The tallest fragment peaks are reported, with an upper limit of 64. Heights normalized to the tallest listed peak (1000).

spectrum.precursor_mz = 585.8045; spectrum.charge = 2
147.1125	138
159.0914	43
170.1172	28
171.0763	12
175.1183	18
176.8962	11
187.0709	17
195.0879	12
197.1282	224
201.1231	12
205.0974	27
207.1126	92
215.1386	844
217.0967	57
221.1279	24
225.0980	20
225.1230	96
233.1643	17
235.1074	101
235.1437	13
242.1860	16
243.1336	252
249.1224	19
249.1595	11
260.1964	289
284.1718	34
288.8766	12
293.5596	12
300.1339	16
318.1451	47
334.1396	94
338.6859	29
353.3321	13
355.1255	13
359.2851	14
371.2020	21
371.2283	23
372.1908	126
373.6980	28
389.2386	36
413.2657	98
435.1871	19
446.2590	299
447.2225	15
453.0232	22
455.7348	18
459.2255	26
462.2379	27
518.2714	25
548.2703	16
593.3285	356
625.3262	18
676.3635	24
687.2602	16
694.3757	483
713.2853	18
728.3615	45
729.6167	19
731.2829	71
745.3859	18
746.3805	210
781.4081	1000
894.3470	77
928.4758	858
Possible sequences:
1) ELFSTFGELK 99%
Mods: none | Calculated mass: 1169.5968 Da | Mass error: -2.0 ppm | Explained intensity: 80% | Bonds covered: 8 of 9 | Neutral mass: 1169.594 Da
Fragment annotation: y1 +K at 147.1125, y2 +L at 260.1964, y3 +E at 389.2386, y4 +G at 446.2590, y5 +F at 593.3285, y6 +T at 694.3757, y7 +S at 781.4081, y8 +F at 928.4758, b2 +EL at 243.1336, y2-18 at 242.1860, y3-18 at 371.2283, y6-18 at 676.3635, y6-18(2+) at 338.6859, y8-18(2+) at 455.7348, b2-18 at 225.1230, b3-18 at 372.1908, b4-18 at 459.2255, a2 at 215.1386, internal-GE at 187.0709, internal-FG at 205.0974, internal-FS-28 at 207.1126, internal-FS-18 at 217.0967, internal-TF-28 at 221.1279, internal-FS at 235.1074, internal-TF at 249.1224, internal-FGE at 334.1396, internal-TFGE at 435.1871, internal-FGEL at 447.2225

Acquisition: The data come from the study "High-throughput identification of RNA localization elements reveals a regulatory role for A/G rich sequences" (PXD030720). Biological source: Mus musculus. Recorded for this sample: material: RNA pull-down eluate from differentiated neuronal cell lysate; extract: desthiobiotinylated RNA affinity purification. Protein digestion was performed with trypsin. MS instrument: Q Exactive HF. Note that fragments of known charge are reported as if singly charged.